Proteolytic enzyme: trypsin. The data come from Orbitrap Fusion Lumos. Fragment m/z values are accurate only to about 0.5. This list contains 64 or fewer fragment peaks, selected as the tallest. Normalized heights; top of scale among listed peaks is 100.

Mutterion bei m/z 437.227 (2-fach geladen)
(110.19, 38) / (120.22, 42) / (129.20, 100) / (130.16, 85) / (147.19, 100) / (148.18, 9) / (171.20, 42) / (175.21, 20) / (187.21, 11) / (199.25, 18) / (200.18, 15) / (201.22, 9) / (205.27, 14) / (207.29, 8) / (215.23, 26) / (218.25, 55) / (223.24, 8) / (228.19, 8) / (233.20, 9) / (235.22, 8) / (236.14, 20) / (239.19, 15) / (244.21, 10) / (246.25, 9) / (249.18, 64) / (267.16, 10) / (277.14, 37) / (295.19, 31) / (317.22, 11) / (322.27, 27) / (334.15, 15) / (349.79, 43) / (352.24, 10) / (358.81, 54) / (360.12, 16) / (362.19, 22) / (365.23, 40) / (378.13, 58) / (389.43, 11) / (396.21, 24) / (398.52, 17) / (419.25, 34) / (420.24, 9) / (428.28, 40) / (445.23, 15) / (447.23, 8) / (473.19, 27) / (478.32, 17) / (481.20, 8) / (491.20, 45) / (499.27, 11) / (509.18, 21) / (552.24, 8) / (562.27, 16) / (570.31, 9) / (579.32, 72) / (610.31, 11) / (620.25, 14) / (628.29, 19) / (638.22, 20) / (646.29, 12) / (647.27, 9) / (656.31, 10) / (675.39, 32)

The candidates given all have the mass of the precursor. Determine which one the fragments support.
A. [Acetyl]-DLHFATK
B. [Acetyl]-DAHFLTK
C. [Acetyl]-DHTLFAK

It is C, [Acetyl]-DHTLFAK. Ion types: b and y; matched: 3 for A, 2 for B and 11 for C.

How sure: 0.90
What each peak is: 110.19 imm H; 120.22 imm F; 129.20 y1-H2O; 147.19 y1; 218.25 y2; 267.16 a2; 277.14 b2-H2O; 295.19 b2; 358.81 y6(2+); 365.23 y3; 378.13 b3-H2O; 396.21 b3; 428.28 parent-H2O(2+); 478.32 y4; 481.20 a4; 579.32 y5; 656.31 b5